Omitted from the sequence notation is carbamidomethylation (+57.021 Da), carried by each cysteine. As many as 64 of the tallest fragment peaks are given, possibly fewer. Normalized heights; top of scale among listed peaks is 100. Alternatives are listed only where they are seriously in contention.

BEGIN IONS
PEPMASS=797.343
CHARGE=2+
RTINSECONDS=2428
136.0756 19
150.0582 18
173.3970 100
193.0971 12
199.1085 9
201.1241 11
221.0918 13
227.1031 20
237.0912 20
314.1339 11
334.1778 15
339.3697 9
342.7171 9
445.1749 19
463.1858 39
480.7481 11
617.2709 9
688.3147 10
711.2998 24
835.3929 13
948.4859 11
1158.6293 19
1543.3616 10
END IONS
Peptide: GYISPYFSTDPESM
Est. probability: 0.90
Not ruled out: n/a
Mods: none; Calculated monoisotopic mass: 1592.6705 Da; Matched intensity: 44%; Backbone bonds with an ion: 5 of 13; Protein: Chaperonin GroEL (groL2, A0A0D8FWT3); Position in protein: 196-209; Species: Ferrimicrobium acidiphilum; Precursor neutral mass: 1592.671 Da; Peptide ends: one end was not made by the enzyme
Assignments: 136.0756 imm(Y), 150.0582 y1+, 193.0971 a2+, 221.0918 b2+, 237.0912 y2+, 314.1339 int. TDP, 334.1778 b3+, 445.1749 y4-H2O+, 463.1858 y4+, 711.2998 int. PYFSTD

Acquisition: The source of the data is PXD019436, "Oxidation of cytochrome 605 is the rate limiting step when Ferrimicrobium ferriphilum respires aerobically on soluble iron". The sample comes from Ferrimicrobium acidiphilum DSM 19497. The proteins underwent trypsin digestion. Spectra were acquired by HCD fragmentation; the instrument was Orbitrap Fusion.